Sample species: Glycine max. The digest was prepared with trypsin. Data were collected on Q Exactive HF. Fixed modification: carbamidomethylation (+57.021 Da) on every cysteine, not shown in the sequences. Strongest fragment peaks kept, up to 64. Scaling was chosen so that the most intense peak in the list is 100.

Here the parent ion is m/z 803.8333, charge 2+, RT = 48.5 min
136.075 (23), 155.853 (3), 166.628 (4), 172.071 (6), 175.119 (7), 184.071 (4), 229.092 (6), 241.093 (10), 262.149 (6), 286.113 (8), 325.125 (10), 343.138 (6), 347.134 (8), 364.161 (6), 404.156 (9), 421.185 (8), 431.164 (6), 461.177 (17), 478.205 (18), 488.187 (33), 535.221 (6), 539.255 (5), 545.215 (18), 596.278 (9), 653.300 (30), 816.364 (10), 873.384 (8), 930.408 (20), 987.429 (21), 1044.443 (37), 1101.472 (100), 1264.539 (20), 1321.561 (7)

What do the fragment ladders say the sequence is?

For the precursor at m/z 803.8333 in charge state 2+, the neutral mass is 1605.652 Da.

Series: y; read from: C-terminus; start: water plus a proton (19.018):
y1 175.119: +156.101 = R
y2 262.149: +87.030 = S
y 539.255: +277.106 = a gap (could be N + Y, in either order)
y 596.278: +57.023 = G
y 653.300: +57.022 = G
y 816.364: +163.064 = Y
y 873.384: +57.020 = G
y 930.408: +57.024 = G
y 987.429: +57.021 = G
y 1044.443: +57.014 = G
y 1101.472: +57.029 = G
y 1264.539: +163.067 = Y
y 1321.561: +57.022 = G
Whole peptide (MH+) minus the last y ion: 285.10 = an open gap

b fragments, read from the N-terminus, starting with one proton (1.007):
b 172.071: +171.064 = a gap (could be G + N, in either order)
b 229.092: +57.021 = G
b 286.113: +57.021 = G
b 343.138: +57.025 = G

Result: [171.064]GGGYGGGGGYGG[277.106]SR, incomplete where a mass is shown.

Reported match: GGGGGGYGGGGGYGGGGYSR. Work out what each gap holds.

- GGG: calculated 171.064, observed 171.064
- GGY: calculated 277.106, observed 277.106
Peptide mass: 1605.656 Da (calculated).

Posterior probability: 0.99
Annotation: 136.075 [Y immonium]; 172.071 [b_3]; 175.119 [y_1]; 229.092 [b_4]; 262.149 [y_2]; 286.113 [b_5]; 325.125 [b_6-18]; 343.138 [b_6]; 488.187 [b_7-18]; 539.255 [y_5]; 545.215 [b_8-18]; 596.278 [y_6]; 653.300 [y_7]; 816.364 [y_8]; 873.384 [y_9]; 930.408 [y_10]; 987.429 [y_11]; 1044.443 [y_12]; 1101.472 [y_13]; 1264.539 [y_14]; 1321.561 [y_15]